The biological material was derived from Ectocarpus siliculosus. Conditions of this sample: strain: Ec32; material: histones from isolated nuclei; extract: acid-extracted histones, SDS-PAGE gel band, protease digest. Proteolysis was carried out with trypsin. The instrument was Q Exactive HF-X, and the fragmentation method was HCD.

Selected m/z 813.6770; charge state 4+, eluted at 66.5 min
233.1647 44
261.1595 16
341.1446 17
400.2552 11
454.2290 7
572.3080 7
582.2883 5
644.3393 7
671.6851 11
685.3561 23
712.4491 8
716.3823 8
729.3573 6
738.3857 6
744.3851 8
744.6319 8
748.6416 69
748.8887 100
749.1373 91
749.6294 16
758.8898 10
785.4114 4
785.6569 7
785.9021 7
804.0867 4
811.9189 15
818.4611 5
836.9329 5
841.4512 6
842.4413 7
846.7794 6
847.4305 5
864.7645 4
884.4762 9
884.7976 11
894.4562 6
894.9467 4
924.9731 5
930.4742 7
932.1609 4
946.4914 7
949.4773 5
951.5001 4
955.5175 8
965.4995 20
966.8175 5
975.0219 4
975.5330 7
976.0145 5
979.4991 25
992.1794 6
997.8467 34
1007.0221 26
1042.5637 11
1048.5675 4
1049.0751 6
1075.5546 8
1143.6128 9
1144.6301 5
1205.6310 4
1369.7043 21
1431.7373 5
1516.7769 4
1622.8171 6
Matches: {"IFPGGEIQFLHPKDGVFPETSNEGRVPVGK": "99%"}
Molecular formula: C149H227N39O43 | Theoretical neutral mass: 3250.6775 Da | Intensity explained: 75% | Cleavages seen: 17 of 29 | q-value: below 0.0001 | Source protein: Photosystem I reaction center subunit II (psaD, D1J785) | Organism: Ectocarpus siliculosus | Residues the ladder does not order: G5-E6, F9-L10, P12-K13, G15-V16, P18-E19, S21-E23, G24-V26, P27-K30
Peak assignments:
748.8887,y28++++ 13C
749.1373,y28++++ 13C2
748.6416,y28++++
233.1647,a2
997.8467,y28+++
1007.0221,y19++
685.3561,y13++
1369.7043,y13
965.4995,y27+++
341.1446,int PGGE
261.1595,b2
400.2552,y4
671.6851,y19+++
1042.5637,y10
758.8898,y14++
1143.6128,y11
884.4762,y24+++
1075.5546,y20++
712.4491,y7
946.4914,y26+++
644.3393,int PKDGVF
572.3080,y11++
454.2290,int PGGEI
842.4413,b8
785.6569,y29++++ 13C
785.9021,y29++++ 13C2
894.4562,y17++
846.7794,y23+++
582.2883,int PGGEIQ
847.4305,b23+++
836.9329,y16++
1205.6310,y22++
1516.7769,y14
804.0867,y22+++
785.4114,y29++++